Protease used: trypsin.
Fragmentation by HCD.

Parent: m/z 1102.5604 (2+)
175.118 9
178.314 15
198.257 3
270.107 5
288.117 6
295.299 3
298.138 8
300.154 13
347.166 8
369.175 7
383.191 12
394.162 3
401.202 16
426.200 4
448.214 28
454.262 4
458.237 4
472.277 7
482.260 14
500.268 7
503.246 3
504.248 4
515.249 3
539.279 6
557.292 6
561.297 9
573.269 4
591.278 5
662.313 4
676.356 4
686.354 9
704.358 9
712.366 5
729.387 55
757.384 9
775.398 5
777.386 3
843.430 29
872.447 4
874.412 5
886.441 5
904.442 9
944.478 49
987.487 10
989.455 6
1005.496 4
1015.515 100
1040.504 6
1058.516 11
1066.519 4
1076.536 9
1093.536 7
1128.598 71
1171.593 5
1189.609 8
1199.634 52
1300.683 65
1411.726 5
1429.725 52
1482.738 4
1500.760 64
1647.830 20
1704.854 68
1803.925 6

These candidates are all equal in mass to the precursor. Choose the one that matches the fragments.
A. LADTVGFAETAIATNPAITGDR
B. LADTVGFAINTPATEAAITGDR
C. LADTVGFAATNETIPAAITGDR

Answer: A
Counting the matched b and y ions gives 24 for A, 15 for B and 15 for C.

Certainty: 0.99
Annotation:
175.118  y1
270.107  internal ADT-H2O
288.117  internal ADT
300.154  b3
347.166  y3
383.191  b4-H2O
401.202  b4
448.214  y4
472.277  a5
482.260  b5-H2O
500.268  b5
539.279  b6-H2O
557.292  b6
561.297  y5
686.354  b7-H2O
704.358  b7
712.366  y7-NH3
729.387  y7
757.384  b8-H2O
775.398  b8
843.430  y8
904.442  b9
944.478  y9
1015.515  y10
1058.516  b11-H2O
1128.598  y11
1171.593  b12-H2O
1189.609  b12
1199.634  y12
1300.683  y13
1411.726  y14-H2O
1429.725  y14
1482.738  y15-H2O
1500.760  y15
1647.830  y16
1704.854  y17
1803.925  y18